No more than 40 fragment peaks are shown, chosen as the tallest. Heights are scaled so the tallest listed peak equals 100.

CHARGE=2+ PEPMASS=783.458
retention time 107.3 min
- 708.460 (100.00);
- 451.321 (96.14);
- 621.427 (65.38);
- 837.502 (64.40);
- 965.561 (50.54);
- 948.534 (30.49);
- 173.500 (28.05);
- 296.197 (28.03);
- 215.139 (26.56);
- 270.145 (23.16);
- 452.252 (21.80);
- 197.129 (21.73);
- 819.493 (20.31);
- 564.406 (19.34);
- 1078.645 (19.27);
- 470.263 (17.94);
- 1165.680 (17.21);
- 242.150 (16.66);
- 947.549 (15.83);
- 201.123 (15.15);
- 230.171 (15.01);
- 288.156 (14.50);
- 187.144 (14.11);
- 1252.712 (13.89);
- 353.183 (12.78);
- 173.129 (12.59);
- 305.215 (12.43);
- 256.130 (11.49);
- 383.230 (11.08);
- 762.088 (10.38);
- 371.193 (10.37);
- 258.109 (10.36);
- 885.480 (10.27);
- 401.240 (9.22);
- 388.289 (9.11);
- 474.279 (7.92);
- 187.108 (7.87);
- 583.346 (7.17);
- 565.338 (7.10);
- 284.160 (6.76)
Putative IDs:
  LTVSSLQESGLK[+304.2071] (confidence 99%)
Mods: a TMTpro tag on K12
Calculated mass: 1564.8997 Da
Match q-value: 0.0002
Protein match: Filamin-A (Flna, Q8BTM8)
Neutral mass: 1564.901 Da
Annotation: 173.129 = int(TV-CO); 187.108 = int(VS); 187.144 = a2; 197.129 = b2-H2O; 201.123 = int(TV); 215.139 = b2; 242.150 = int(LQ); 258.109 = int(QE); 270.145 = int(TVS-H2O); 288.156 = int(TVS); 296.197 = b3-H2O; 305.215 = tag ion; 353.183 = int(LQE-H2O); 371.193 = int(LQE); 383.230 = b4-H2O; 401.240 = b4; 451.321 = y1; 470.263 = b5-H2O; 474.279 = y6-H2O++; 564.406 = y2; 583.346 = y8++; 621.427 = y3; 708.460 = y4; 819.493 = y5-H2O; 837.502 = y5; 947.549 = y6-H2O; 948.534 = y6-NH3; 965.561 = y6; 1078.645 = y7; 1165.680 = y8; 1252.712 = y9

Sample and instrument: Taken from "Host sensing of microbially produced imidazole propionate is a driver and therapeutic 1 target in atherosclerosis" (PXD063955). The material is from Mus musculus. Protease used: trypsin. The peptide ions were fragmented by HCD; the mass spectrometer was Orbitrap Fusion.